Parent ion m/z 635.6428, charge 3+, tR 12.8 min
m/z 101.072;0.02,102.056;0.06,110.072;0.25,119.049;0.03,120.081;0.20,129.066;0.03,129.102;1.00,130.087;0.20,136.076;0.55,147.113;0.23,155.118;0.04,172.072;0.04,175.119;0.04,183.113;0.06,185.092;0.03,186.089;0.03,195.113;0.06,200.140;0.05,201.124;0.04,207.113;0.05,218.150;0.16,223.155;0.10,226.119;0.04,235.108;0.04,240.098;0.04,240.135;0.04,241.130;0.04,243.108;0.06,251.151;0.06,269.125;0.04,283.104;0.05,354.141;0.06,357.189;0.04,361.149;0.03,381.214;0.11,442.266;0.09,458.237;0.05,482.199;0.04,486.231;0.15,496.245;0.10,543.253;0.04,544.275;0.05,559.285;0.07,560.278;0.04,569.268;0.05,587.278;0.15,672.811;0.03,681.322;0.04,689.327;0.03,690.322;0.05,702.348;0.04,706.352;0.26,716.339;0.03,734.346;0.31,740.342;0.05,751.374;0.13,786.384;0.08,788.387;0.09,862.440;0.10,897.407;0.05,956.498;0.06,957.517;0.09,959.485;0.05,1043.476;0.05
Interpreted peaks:
147.113 → y1+
218.150 → y2+
381.214 → y3+
544.275 → y4+
786.384 → y7+
1043.476 → y9+
357.189 → b3+
486.231 → b4+
587.278 → b5+
734.346 → b6+
862.440 → b7+
496.245 → b8++
560.278 → b9++
681.322 → b12++
129.102 → y1-H2O+
130.087 → y1-NH3+
200.140 → y2-H2O+
201.124 → y2-NH3+
897.407 → y8-NH3+
269.125 → b2-NH3+
235.108 → b4-NH3++
569.268 → b5-H2O+
716.339 → b6-H2O+
672.811 → b12-NH3++
458.237 → a4+
559.285 → a5+
706.352 → a6+
172.072 → int. GN
243.108 → int. GNA
101.072 → imm Q
102.056 → imm E
120.081 → imm F
136.076 → imm Y
Call: REAETFKEQGNAYYAK
How sure: 99%
Mods: none | Calculated monoisotopic mass: 1903.9064 Da | Cleavages seen: 11 of 15 | Source protein: DnaJ homolog subfamily C member 7 (DNAJC7, Q99615) | Position in protein: 26-41 | Organism: Homo sapiens | Neutral mass: 1903.907 Da | Residues the ladder does not order: R1-A3, G10-A12

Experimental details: Material from Homo sapiens was analysed. Recorded for this sample: strain: SW480; material: cells; extract: cytoplasmic fraction; treatment: KP772; method: shotgun LC-MS/MS, Q Exactive. Proteolytic enzyme: trypsin. The fragments were produced by HCD.